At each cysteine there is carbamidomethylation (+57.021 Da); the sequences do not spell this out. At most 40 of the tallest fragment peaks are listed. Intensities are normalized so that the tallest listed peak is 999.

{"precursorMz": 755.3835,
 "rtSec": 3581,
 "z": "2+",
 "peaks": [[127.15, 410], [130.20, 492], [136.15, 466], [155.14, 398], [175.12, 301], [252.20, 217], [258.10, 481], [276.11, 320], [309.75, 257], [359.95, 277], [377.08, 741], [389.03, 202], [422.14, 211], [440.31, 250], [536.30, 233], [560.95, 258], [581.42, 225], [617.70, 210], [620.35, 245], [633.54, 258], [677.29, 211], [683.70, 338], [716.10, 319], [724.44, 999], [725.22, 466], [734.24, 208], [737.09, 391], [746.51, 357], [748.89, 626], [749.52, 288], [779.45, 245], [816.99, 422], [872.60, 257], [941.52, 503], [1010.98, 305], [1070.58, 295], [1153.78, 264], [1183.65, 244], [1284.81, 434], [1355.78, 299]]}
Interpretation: GPATLENYQFIEK
Conf.: almost certain
Modifications: none; Formula: C69H104N16O22; Monoisotopic mass: 1508.7511 Da; Precursor error: +0.9 ppm; Intensity explained: 30%; Cleavages seen: 7 of 12; From protein: Catalase (katA, A0A1S1NVM4); Organism: Methylorubrum extorquens; Precursor neutral mass: 1508.752 Da
Annotation: y2+ (276.11) | y4+ (536.30) | y7+ (941.52) | y8+ (1070.58) | y9+ (1183.65) | y10+ (1284.81) | y11+ (1355.78) | b2+ (155.14) | b5+ (440.31) | a2+ (127.15) | prec-H2O++ (746.51) | Imm-Y (136.15)

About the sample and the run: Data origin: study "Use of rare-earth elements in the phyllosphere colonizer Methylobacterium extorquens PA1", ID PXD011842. In terms of species, the sample is from Methylorubrum extorquens PA1. The sample: strain: PA1; material: bacterial cells; setting: in planta (Arabidopsis thaliana phyllosphere). Protein cleavage by trypsin. These are HCD spectra acquired on Orbitrap Fusion. Fragment masses are of low resolution, good to about 0.5 m/z.